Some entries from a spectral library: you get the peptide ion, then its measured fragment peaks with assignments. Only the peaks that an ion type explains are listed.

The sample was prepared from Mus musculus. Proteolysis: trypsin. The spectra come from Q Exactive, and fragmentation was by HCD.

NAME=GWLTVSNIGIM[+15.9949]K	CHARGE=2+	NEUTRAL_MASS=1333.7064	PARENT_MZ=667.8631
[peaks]
mz:978.537 ab:257 ion:y9
mz:914.526 ab:140 ion:y9-CH4SO
mz:877.480 ab:145 ion:y8
mz:778.415 ab:274 ion:y7
mz:714.410 ab:149 ion:y7-CH4SO
mz:691.377 ab:78 ion:y6
mz:658.849 ab:56 ion:precursor-H2O++
mz:539.299 ab:82 ion:b5-H2O
mz:464.255 ab:205 ion:y4
mz:458.238 ab:88 ion:b4
mz:440.230 ab:158 ion:b4-H2O
mz:400.256 ab:98 ion:y4-CH4SO
mz:357.191 ab:87 ion:b3
mz:294.146 ab:176 ion:y2
mz:244.108 ab:999 ion:b2
mz:230.149 ab:51 ion:y2-CH4SO
mz:216.113 ab:322 ion:a2
mz:159.092 ab:115 ion:Imm-W
mz:147.113 ab:143 ion:y1
mz:130.086 ab:116 ion:y1-NH3
mz:129.102 ab:254 ion:y1-H2O
Reliability: very high

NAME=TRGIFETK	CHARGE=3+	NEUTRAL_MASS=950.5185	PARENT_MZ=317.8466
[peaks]
mz:524.269 ab:48 ion:y4
mz:428.262 ab:133 ion:b4
mz:400.265 ab:135 ion:a4
mz:377.201 ab:34 ion:y3
mz:359.192 ab:149 ion:y3-H2O
mz:315.175 ab:89 ion:b3
mz:287.181 ab:30 ion:a3
mz:277.118 ab:27 ion:internal FE
mz:258.151 ab:35 ion:b2
mz:249.123 ab:34 ion:internal FE-CO
mz:248.160 ab:130 ion:y2
mz:241.129 ab:44 ion:b2-NH3
mz:230.150 ab:41 ion:y2-H2O
mz:158.093 ab:30 ion:b3++
mz:147.113 ab:263 ion:y1
mz:130.086 ab:129 ion:y1-NH3
mz:129.102 ab:223 ion:y1-H2O
mz:120.081 ab:999 ion:Imm-F
mz:102.055 ab:63 ion:Imm-E
mz:86.097 ab:441 ion:Imm-L/I
mz:84.081 ab:186 ion:Imm-K-NH3
mz:84.045 ab:130 ion:Imm-E-H2O
mz:74.061 ab:122 ion:y1++
Reliability: very high

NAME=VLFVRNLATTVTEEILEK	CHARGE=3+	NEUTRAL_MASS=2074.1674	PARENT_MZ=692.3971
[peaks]
mz:1115.665 ab:153 ion:b10
mz:1097.640 ab:151 ion:b10-H2O
mz:1061.562 ab:122 ion:y9
mz:1014.599 ab:123 ion:b9
mz:997.583 ab:198 ion:b9-NH3
mz:988.564 ab:116 ion:y17++
mz:960.517 ab:220 ion:y8
mz:932.520 ab:440 ion:y16++ isotope
mz:932.017 ab:287 ion:y16++
mz:923.008 ab:99 ion:y16-H2O++
mz:913.566 ab:505 ion:b8
mz:861.455 ab:999 ion:y7
mz:760.411 ab:284 ion:y6
mz:631.364 ab:160 ion:y5
mz:549.329 ab:98 ion:b10-H2O++
mz:473.224 ab:128 ion:internal TEEI
mz:457.276 ab:94 ion:b8++
mz:389.239 ab:211 ion:y3
mz:372.178 ab:93 ion:internal EEI
mz:360.223 ab:97 ion:b3
mz:360.139 ab:183 ion:internal TEE
mz:276.155 ab:155 ion:y2
mz:258.145 ab:141 ion:y2-H2O
mz:247.144 ab:195 ion:internal FV
mz:243.134 ab:240 ion:internal EI
mz:231.097 ab:113 ion:internal TE
mz:227.174 ab:100 ion:internal IL
mz:219.149 ab:321 ion:internal FV-CO
mz:215.139 ab:215 ion:internal EI-CO
mz:213.160 ab:378 ion:b2
mz:201.123 ab:635 ion:internal TV
mz:199.180 ab:138 ion:internal IL-CO
mz:185.164 ab:633 ion:a2
mz:173.128 ab:461 ion:internal TV-CO
mz:147.112 ab:215 ion:y1
Reliability: very high

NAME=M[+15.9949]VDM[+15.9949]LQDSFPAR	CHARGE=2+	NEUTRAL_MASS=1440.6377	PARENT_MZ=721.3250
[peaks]
mz:1195.537 ab:278 ion:y10
mz:1080.511 ab:193 ion:y9
mz:1016.516 ab:134 ion:y9-CH4SO
mz:933.480 ab:373 ion:y8
mz:820.395 ab:586 ion:y7
mz:803.365 ab:102 ion:y7-NH3
mz:692.334 ab:515 ion:y6
mz:689.327 ab:219 ion:precursor-CH4SO++
mz:577.311 ab:313 ion:y5
mz:509.174 ab:146 ion:b4
mz:490.277 ab:159 ion:y4
mz:445.176 ab:68 ion:b4-CH4SO
mz:376.155 ab:79 ion:internal DM[+15.9949]L
mz:362.136 ab:234 ion:b3
mz:343.209 ab:847 ion:y3
mz:326.183 ab:74 ion:y3-NH3
mz:298.139 ab:125 ion:b3-CH4SO
mz:263.069 ab:215 ion:internal DM[+15.9949]
mz:247.110 ab:335 ion:b2
mz:246.156 ab:108 ion:y2
mz:242.149 ab:66 ion:internal LQ
mz:219.116 ab:999 ion:a2
mz:175.119 ab:326 ion:y1
mz:120.081 ab:97 ion:Imm-F
mz:101.071 ab:113 ion:Imm-Q
Reliability: very high

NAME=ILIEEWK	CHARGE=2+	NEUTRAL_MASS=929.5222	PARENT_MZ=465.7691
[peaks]
mz:817.448 ab:40 ion:y6
mz:704.357 ab:113 ion:y5
mz:591.278 ab:41 ion:y4
mz:573.271 ab:11 ion:y4-H2O
mz:462.237 ab:21 ion:y3
mz:444.224 ab:31 ion:y3-H2O
mz:372.175 ab:44 ion:internal IEE
mz:333.192 ab:93 ion:y2
mz:243.133 ab:46 ion:internal IE
mz:227.175 ab:114 ion:b2
mz:215.139 ab:26 ion:internal IE-CO
mz:199.180 ab:383 ion:a2
mz:159.091 ab:36 ion:Imm-W
mz:147.113 ab:111 ion:y1
mz:130.086 ab:45 ion:y1-NH3
mz:129.102 ab:86 ion:y1-H2O
mz:102.055 ab:19 ion:Imm-E
mz:86.097 ab:999 ion:Imm-L/I
mz:84.081 ab:61 ion:Imm-K-NH3
mz:84.045 ab:61 ion:Imm-E-H2O
Reliability: very high

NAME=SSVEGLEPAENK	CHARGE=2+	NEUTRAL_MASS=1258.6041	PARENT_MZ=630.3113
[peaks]
mz:986.469 ab:349 ion:y9
mz:857.444 ab:932 ion:y8
mz:558.287 ab:999 ion:y5
mz:261.156 ab:416 ion:y2
mz:256.129 ab:813 ion:b3-H2O
mz:175.071 ab:209 ion:b2
mz:147.112 ab:251 ion:y1
mz:147.077 ab:268 ion:a2
Reliability: very high